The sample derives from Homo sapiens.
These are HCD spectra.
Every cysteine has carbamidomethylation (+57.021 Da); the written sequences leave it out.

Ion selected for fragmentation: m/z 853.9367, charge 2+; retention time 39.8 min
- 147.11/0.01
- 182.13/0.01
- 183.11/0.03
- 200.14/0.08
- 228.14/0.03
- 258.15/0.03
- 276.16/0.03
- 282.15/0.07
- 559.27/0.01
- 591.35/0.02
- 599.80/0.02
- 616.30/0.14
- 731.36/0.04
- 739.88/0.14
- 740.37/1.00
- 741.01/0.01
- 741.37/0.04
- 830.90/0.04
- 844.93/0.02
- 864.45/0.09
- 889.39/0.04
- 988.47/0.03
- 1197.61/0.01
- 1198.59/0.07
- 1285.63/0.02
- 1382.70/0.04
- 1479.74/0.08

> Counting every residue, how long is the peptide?
17 residues long.

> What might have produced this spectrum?
QVPPSPLVSAN[Deamidated]GPGEEK
Match confidence: 99%

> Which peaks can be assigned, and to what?
147.11 [y1]; 200.14 [a2]; 228.14 [b2]; 258.15 [y2-18]; 276.16 [y2]; 282.15 [internal PPS]; 559.27 [y5]; 591.35 [internal PPSPLV]; 599.80 [y12^2+]; 616.30 [y6]; 731.36 [y15-18^2+]; 740.37 [y15^2+]; 844.93 [precursor-18^2+]; 889.39 [y9]; 988.47 [y10]; 1198.59 [y12]; 1285.63 [y13]; 1382.70 [y14]; 1479.74 [y15]

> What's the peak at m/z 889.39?
The ion y9 gives the peak at m/z 889.39; it corresponds to the last 9 residues (SANGPGEEK), charge 1+.

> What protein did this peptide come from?
Homer protein homolog 3 (HOMER3, Q9NSC5), residues 137 to 153.

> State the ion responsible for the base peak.
m/z 740.37, ion y15^2+, the last 15 residues (PPSPLVSANGPGEEK), charge 2+.

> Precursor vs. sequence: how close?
+3.8 ppm, based on a calculated m/z of 853.9334.